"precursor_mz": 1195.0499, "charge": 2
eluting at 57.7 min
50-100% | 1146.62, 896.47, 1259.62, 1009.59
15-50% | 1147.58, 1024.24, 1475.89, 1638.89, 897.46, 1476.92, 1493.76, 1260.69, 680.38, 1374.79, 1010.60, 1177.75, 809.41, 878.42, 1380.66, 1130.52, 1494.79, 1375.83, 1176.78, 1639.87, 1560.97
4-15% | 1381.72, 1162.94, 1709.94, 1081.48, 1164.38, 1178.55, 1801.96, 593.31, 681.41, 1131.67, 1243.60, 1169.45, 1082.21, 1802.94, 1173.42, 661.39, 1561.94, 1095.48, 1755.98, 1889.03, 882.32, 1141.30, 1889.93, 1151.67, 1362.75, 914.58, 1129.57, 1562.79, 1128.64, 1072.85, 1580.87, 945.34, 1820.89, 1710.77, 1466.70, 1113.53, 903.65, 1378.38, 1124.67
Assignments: 593.31 (y5), 680.38 (y6), 809.41 (y7), 896.47 (y8), 1009.59 (y9), 1146.62 (y10), 1259.62 (y11), 1374.79 (y12), 1475.89 (y13), 1638.89 (y14), 1801.96 (y15), 1889.03 (y16), 1024.24 (y18^2), 1081.48 (y19^2), 914.58 (b8), 1130.52 (b10), 1243.60 (b11), 1380.66 (b12), 1493.76 (b13), 1580.87 (b14), 1709.94 (b15), 878.42 (y8-H2O), 1128.64 (y10-H2O), 1113.53 (b10-NH3), 1362.75 (b12-H2O), 681.41 (y6 13C), 897.46 (y8 13C), 1010.60 (y9 13C), 1131.67 (b10 13C), 1147.58 (y10 13C), 1260.69 (y11 13C), 1375.83 (y12 13C), 1381.72 (b12 13C), 1476.92 (y13 13C), 1494.79 (b13 13C), 1639.87 (y14 13C), 1710.77 (b15 13C), 1802.94 (y15 13C), 1889.93 (y16 13C)
Possible identities:
* INDGTSYYTDIHLSESGMMVR (secure)
Modified residues: none
Elemental formula: C101H157N27O36S2
Monoisotopic mass: 2388.0726 Da
Mass error: +5.3 ppm
Residues whose order the peaks leave open: I1-N2, G4-T5, G17-R21

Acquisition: The sample analysed here came from Cutibacterium granulosum DSM 20700. Proteins were cut into peptides with trypsin. Instrument: Orbitrap Fusion Lumos; fragmentation: CID. Fragment masses are of low resolution, good to about 0.5 m/z.